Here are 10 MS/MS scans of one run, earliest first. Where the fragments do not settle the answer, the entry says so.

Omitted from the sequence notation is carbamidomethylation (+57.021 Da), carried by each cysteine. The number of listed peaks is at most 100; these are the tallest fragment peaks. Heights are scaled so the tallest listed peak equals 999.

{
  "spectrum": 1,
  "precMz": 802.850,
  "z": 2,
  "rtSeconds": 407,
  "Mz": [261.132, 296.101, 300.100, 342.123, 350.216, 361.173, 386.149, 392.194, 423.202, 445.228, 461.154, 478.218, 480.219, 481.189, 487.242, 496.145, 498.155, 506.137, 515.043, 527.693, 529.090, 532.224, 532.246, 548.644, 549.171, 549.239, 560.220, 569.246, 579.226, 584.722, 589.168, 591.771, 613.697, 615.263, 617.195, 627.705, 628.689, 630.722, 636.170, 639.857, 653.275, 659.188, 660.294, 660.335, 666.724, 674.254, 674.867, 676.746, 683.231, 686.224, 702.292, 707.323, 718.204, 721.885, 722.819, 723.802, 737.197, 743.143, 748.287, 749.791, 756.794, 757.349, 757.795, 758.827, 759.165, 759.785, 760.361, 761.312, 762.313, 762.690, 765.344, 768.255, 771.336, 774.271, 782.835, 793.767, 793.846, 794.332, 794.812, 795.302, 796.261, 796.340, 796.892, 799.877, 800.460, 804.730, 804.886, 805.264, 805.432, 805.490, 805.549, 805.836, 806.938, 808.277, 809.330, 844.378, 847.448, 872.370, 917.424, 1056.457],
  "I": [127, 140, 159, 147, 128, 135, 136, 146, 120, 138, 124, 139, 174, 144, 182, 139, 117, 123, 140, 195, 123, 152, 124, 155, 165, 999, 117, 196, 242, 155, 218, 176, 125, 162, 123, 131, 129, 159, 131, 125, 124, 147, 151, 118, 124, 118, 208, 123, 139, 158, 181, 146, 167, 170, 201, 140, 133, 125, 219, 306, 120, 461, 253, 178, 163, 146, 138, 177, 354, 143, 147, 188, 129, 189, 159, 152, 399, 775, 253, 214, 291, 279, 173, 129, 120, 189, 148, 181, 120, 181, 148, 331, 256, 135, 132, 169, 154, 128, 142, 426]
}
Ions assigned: 549.24 y4 | 761.31 y6 | 917.42 y7 | 591.77 y9 2+ | 560.22 b4 | 844.38 b6 | 1056.46 b8 | 532.22 y4-NH3 | 793.85 precursor-H2O 2+ | 794.33 precursor-NH3 2+
Plausible peptides:
#1 VCYHQRPDENMR (60%)

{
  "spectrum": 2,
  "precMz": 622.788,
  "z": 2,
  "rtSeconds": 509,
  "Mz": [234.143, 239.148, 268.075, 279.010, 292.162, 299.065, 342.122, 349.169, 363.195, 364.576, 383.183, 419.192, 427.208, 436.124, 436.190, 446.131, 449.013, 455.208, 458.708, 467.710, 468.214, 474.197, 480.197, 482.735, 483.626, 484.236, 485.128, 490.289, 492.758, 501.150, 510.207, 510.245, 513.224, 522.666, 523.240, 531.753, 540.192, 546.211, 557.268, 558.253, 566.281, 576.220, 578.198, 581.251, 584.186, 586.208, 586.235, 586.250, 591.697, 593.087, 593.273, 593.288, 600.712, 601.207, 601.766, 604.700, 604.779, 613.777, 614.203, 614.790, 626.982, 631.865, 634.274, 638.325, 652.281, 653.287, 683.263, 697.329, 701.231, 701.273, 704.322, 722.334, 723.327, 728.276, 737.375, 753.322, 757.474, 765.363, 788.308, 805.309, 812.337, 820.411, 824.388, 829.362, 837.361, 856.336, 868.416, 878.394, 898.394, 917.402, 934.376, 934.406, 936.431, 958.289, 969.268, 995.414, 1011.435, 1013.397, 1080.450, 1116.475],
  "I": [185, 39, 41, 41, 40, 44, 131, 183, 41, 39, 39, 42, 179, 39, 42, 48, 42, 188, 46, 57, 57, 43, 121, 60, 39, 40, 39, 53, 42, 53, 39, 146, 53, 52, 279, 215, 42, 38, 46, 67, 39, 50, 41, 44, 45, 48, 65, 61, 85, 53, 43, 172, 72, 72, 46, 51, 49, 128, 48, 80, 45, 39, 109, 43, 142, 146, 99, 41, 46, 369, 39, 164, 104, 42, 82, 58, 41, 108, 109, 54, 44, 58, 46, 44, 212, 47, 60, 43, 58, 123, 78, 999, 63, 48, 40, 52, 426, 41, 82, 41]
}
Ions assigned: 234.14 y2 | 349.17 y3 | 593.29 y5 | 722.33 y6 | 837.36 y7 | 419.19 y7 2+ | 934.41 y8 | 467.71 y8 2+ | 531.75 y9 2+ | 652.28 b6 | 765.36 b7 | 383.18 b7 2+ | 1011.44 b9 | 704.32 y6-H2O | 917.40 y8-NH3 | 458.71 y8-H2O 2+ | 523.24 y9-NH3 2+ | 634.27 b6-H2O | 878.39 b8-H2O | 1080.45 b10-H2O | 737.38 a7 | 613.78 precursor-H2O 2+ | 455.21 PDEL internal | 586.25 PDELM internal | 701.27 PDELMD internal | 468.21 y8 2+ 13C
Plausible peptides:
#1 (-18.01)-EAKPDELMDSK (70%)

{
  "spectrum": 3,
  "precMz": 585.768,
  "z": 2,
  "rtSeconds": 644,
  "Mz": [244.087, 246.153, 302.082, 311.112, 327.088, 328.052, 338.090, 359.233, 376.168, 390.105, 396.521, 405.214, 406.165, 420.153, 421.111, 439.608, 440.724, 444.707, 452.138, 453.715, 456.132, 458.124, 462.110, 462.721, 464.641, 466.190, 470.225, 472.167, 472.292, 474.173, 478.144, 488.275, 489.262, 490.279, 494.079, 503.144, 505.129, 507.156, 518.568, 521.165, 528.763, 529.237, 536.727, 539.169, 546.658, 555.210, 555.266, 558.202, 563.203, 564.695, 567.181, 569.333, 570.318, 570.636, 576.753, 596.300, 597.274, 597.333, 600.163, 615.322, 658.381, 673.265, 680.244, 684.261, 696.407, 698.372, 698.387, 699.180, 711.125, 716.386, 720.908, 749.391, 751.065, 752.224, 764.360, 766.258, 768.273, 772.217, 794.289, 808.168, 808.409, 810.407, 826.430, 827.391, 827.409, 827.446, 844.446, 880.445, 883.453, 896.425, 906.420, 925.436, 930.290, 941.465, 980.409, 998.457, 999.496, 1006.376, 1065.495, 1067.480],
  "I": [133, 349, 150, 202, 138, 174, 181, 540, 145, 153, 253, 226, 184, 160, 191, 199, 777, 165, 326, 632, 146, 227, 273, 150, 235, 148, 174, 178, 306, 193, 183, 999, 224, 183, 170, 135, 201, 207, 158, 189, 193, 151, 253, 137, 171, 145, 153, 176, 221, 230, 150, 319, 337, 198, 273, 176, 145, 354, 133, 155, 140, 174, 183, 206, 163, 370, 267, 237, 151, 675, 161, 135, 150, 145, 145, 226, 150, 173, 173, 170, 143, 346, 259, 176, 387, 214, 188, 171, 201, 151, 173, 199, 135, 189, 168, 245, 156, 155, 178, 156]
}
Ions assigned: 246.15 y2 | 359.23 y3 | 488.28 y4 | 716.39 y6 | 844.45 y7 | 941.47 y8 | 998.46 y9 | 327.09 b4 | 569.33 y5-H2O | 570.32 y5-NH3 | 698.39 y6-H2O | 826.43 y7-H2O | 827.41 y7-NH3 | 462.72 y8-NH3 2+ | 794.29 b8-H2O | 576.75 precursor-H2O 2+
Plausible peptides:
#1 DGGN(-17.03)QEVEIAR (70%)

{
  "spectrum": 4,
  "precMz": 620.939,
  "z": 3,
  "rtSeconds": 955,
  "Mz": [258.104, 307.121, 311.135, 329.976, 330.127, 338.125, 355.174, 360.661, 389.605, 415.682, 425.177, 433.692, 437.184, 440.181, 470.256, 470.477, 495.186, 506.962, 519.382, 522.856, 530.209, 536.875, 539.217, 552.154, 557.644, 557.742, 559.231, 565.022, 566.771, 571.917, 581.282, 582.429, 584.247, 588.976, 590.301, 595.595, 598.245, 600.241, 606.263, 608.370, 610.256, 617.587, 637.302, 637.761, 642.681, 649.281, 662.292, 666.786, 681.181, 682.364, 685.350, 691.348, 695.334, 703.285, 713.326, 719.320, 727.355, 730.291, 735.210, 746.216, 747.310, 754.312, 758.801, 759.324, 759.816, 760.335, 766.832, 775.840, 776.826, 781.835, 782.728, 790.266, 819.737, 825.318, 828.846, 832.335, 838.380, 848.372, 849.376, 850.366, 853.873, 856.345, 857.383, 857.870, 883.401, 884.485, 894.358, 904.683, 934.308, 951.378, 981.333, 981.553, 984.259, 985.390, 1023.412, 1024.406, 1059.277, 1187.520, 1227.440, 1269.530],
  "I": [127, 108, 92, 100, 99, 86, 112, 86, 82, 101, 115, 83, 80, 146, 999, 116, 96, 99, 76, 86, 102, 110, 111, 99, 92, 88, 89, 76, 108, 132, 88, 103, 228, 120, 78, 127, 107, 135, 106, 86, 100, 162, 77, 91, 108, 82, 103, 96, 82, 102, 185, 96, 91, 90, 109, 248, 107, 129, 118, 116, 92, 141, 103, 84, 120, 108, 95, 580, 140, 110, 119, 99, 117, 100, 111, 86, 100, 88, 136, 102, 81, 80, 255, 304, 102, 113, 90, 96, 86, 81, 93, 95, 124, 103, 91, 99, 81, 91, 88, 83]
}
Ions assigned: 470.26 y4 | 727.36 y6 | 838.38 y7 | 557.74 y9 2+ | 775.84 y13 2+ | 857.38 y14 2+ | 571.92 y14 3+ | 311.14 b2 | 425.18 b3 | 539.22 b4 | 747.31 b6 | 1023.41 b8 | 581.28 y5-H2O | 355.17 y6-H2O 2+ | 766.83 y13-H2O 2+ | 848.37 y14-H2O 2+ | 330.13 b5-NH3 2+ | 730.29 b6-NH3 | 719.32 a6 | 437.18 NNHA internal
Plausible peptides:
#1 FYNNHAFEE(-18.01)QEPPEK (55%)
#2 FYNNHAFEEQE(-18.01)PPEK (25%)
#3 FYNNHAFE(-18.01)EQEPPEK (5%)
These differ only in where the modification sits.

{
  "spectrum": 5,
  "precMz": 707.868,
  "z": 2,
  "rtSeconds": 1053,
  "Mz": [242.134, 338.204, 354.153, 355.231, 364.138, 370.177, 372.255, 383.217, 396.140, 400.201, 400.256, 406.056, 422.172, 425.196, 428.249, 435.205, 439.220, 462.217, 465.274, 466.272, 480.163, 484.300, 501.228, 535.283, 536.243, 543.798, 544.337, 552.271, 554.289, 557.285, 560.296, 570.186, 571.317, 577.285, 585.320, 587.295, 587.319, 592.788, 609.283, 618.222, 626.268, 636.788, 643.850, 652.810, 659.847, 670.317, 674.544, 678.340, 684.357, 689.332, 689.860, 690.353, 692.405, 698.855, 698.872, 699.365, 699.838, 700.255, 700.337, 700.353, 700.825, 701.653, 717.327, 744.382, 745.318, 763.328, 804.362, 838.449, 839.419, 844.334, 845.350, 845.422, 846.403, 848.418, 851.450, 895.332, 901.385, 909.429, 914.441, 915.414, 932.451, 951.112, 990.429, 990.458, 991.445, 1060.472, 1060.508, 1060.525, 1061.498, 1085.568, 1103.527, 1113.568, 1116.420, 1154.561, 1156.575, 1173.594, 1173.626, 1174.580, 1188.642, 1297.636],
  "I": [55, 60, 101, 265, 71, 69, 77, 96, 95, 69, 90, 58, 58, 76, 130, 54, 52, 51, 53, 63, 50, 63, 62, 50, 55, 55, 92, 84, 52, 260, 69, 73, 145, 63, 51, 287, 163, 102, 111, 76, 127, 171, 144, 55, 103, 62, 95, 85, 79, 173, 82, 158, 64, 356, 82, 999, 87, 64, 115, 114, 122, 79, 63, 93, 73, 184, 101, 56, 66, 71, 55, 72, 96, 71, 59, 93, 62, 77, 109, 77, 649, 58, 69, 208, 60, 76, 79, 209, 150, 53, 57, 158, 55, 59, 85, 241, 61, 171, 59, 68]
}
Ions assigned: 400.26 y3 | 560.30 y4 | 689.33 y5 | 845.42 y7 | 932.45 y8 | 1060.53 y9 | 1173.59 y10 | 587.30 y10 2+ | 643.85 y11 2+ | 355.23 b3 | 914.44 y8-H2O | 915.41 y8-NH3 | 1156.58 y10-NH3 | 338.20 b3-NH3 | 465.27 b4-H2O | 466.27 b4-NH3 | 1154.56 b10-NH3 | 577.29 b10-H2O 2+ | 698.87 precursor-H2O 2+ | 699.37 precursor-NH3 2+
Plausible peptides:
#1 QILQSGVECRPK (99%)
Modified residues: only the fixed ones; Calculated monoisotopic mass: 1413.7398 Da; Cleavages seen: 8 of 11; Peptide ends: one end was not made by the enzyme

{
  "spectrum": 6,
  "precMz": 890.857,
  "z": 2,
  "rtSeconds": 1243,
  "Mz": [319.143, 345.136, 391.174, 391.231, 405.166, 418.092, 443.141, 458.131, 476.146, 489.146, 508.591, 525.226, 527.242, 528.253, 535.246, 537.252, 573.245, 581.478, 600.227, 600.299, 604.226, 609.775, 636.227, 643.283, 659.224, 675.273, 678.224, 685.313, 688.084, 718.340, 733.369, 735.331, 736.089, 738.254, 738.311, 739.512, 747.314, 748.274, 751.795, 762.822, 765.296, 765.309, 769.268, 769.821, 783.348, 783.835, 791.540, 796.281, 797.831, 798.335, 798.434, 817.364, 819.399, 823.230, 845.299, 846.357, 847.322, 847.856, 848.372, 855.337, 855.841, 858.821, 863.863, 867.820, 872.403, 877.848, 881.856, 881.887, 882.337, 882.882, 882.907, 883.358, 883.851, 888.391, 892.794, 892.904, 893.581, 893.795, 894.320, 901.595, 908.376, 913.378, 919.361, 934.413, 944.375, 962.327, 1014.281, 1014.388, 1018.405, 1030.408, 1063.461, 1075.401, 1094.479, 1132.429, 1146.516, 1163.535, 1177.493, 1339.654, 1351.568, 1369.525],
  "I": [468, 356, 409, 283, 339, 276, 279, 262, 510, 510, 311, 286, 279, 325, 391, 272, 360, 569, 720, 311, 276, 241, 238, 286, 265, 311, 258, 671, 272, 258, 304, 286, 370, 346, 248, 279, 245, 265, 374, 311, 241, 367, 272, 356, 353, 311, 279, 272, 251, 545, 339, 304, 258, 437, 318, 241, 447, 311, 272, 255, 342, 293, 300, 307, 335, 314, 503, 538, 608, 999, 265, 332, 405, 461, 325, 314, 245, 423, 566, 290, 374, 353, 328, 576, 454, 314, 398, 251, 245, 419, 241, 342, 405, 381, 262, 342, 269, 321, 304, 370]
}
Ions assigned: nothing assigned
Plausible peptides: not identified

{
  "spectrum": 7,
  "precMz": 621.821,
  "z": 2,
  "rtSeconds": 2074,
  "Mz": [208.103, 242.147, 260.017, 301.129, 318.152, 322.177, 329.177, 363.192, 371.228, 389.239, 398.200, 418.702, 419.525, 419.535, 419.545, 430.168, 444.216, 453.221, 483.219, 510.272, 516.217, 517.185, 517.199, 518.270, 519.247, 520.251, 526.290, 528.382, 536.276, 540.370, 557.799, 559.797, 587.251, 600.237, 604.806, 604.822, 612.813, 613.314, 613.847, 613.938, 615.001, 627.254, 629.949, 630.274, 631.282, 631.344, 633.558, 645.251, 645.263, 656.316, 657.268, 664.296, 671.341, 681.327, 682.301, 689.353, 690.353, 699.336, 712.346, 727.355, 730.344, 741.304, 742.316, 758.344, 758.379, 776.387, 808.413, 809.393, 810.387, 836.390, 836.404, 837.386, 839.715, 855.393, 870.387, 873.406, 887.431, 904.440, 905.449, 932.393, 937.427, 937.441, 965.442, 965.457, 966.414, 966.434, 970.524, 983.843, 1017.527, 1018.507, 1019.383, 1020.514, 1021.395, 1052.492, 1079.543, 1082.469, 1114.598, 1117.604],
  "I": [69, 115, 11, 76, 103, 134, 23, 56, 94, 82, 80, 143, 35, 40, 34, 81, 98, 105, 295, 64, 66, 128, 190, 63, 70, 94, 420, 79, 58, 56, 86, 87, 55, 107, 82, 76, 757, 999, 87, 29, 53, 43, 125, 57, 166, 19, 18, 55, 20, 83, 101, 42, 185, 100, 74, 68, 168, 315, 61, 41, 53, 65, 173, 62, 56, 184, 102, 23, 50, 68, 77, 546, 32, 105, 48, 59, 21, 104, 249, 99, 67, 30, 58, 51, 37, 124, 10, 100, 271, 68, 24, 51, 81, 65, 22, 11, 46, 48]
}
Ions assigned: 389.24 y3 | 526.29 y4 | 689.35 y5 | 776.39 y6 | 904.44 y7 | 1017.53 y8 | 1114.60 y9 | 557.80 y9 2+ | 371.23 y3-H2O | 671.34 y5-H2O | 758.38 y6-H2O | 887.43 y7-NH3 | 444.22 y7-NH3 2+ | 208.10 b2-H2O | 322.18 b3-NH3 | 536.28 b5-H2O | 699.34 b6-H2O | 836.40 b7-H2O | 837.39 b7-NH3 | 418.70 b7-H2O 2+ | 965.44 b8-H2O | 966.43 b8-NH3 | 483.22 b8-H2O 2+ | 612.81 precursor-H2O 2+ | 613.31 precursor-NH3 2+ | 242.15 LQ internal | 301.13 YH internal | 329.18 LQS internal | 430.17 YHE internal | 516.22 QSYH internal | 517.20 SYHE internal
Plausible peptides:
#1 QPLQSYHELK (99%)
Modified residues: none; Calculated monoisotopic mass: 1241.6404 Da; Cleavages seen: 7 of 9; Peptide ends: one end was not made by the enzyme

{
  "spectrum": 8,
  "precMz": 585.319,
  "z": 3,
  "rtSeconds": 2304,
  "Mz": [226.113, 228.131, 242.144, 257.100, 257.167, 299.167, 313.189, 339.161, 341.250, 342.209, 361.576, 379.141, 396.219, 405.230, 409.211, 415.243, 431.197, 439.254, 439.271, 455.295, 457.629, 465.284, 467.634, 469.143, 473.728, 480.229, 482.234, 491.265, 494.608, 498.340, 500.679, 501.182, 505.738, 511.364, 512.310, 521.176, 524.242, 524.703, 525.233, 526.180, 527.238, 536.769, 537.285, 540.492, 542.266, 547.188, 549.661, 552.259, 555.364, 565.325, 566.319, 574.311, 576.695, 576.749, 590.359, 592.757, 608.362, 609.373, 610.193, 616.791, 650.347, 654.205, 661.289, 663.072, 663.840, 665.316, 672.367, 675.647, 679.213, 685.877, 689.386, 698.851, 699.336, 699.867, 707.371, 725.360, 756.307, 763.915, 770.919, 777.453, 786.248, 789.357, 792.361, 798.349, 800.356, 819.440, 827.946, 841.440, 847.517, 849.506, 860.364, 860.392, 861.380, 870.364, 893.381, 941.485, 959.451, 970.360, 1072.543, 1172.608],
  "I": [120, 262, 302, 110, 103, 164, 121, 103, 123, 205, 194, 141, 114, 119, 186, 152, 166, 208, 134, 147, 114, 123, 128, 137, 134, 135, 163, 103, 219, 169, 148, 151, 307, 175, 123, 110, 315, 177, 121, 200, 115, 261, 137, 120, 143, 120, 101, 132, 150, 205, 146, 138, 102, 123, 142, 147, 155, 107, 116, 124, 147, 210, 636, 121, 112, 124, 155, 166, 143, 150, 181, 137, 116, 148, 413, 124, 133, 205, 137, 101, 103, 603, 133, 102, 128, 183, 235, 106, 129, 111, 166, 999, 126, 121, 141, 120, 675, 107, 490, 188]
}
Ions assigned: 409.21 y3 | 524.24 y4 | 661.29 y5 | 789.36 y6 | 860.39 y7 | 959.45 y8 | 480.23 y8 2+ | 1072.54 y9 | 536.77 y9 2+ | 707.37 y12 2+ | 763.92 y13 2+ | 827.95 y15 2+ | 228.13 b3 | 698.85 y12-NH3 2+ | 819.44 y15-NH3 2+ | 566.32 b6-NH3 | 439.27 b9-NH3 2+ | 299.17 VAQ internal | 342.21 AK(+43.01)V internal | 455.30 IAK(+43.01)V internal
Plausible peptides:
#1 VAGIAK(+43.01)VLVAQHDAYR (90%)
Modified residues: carbamylation on K6; Calculated monoisotopic mass: 1752.9635 Da; Cleavages seen: 10 of 15

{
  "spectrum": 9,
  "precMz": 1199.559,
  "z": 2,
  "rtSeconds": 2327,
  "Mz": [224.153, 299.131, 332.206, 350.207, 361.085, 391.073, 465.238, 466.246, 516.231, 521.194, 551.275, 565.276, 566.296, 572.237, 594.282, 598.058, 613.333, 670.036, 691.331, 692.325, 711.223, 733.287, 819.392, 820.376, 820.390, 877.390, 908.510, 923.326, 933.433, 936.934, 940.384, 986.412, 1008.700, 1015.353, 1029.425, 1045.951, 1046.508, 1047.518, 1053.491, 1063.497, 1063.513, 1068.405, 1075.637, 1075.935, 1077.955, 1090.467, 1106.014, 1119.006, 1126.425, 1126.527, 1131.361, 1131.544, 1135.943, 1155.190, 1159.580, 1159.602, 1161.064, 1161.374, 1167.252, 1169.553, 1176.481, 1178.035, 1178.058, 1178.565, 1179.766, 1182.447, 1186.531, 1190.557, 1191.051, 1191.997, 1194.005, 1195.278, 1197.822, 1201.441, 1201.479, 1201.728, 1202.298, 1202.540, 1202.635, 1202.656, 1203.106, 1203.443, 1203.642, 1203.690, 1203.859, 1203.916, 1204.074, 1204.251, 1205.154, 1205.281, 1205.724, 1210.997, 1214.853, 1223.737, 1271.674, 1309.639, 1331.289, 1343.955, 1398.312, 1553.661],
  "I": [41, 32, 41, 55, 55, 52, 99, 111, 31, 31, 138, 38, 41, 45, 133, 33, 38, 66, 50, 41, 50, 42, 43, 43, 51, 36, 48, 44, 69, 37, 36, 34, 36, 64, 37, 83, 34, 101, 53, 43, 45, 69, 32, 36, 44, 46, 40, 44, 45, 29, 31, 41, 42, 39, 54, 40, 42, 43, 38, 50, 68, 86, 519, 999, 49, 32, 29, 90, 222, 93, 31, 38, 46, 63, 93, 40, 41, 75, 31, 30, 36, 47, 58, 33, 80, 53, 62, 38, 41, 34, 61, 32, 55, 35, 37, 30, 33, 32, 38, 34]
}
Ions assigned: nothing assigned
Plausible peptides: unidentified

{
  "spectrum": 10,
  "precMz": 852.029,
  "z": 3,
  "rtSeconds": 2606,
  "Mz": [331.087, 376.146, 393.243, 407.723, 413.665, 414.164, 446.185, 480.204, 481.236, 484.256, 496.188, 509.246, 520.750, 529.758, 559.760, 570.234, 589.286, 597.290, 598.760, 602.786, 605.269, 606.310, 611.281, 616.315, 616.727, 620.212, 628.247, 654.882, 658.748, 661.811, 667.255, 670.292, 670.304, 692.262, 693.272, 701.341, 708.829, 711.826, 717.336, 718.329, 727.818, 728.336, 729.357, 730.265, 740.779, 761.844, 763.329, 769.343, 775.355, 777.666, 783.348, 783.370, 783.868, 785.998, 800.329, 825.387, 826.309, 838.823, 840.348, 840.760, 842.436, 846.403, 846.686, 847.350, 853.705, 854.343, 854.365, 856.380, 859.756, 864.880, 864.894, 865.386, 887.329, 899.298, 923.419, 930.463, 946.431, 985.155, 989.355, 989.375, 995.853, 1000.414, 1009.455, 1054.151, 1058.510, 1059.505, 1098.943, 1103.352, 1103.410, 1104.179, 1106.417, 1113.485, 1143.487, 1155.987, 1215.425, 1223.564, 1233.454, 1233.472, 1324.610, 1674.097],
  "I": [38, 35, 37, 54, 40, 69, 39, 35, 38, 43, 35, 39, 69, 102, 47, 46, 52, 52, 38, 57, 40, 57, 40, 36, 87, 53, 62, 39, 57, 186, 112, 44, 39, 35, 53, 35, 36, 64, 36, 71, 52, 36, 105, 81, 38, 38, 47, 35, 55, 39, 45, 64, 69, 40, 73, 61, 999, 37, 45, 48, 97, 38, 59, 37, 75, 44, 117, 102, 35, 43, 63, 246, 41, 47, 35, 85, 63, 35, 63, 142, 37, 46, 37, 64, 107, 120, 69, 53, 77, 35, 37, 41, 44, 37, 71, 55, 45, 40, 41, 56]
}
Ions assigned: 826.31 y6 | 413.67 y6 2+ | 989.38 y7 | 1103.41 y8 | 616.73 y9 2+ | 667.26 y10 2+ | 729.36 b6 | 842.44 b7 | 1058.51 b9 | 529.76 b9 2+ | 611.28 b10 2+ | 661.81 b11 2+ | 783.35 b13 2+ | 864.89 b14 2+ | 1143.49 b18 2+ | 1215.43 y9-NH3 | 658.75 y10-NH3 2+ | 520.75 b9-H2O 2+ | 602.79 b10-NH3 2+ | 717.34 b12-H2O 2+ | 856.38 b14-NH3 2+ | 484.26 PCLL internal | 1059.51 b9 13C
Plausible peptides:
#1 TEKPCLLSEYTENYPCYHSY (90%)
Modified residues: only the fixed ones; Calculated monoisotopic mass: 2553.0828 Da; Cleavages seen: 9 of 19; Peptide ends: one end was not made by the enzyme

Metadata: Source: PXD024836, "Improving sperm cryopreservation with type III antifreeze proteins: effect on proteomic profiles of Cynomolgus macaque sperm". Sample details: organism: Macaca fascicularis; material: sperm. The proteins had been digested by trypsin. Data acquired on timsTOF Pro.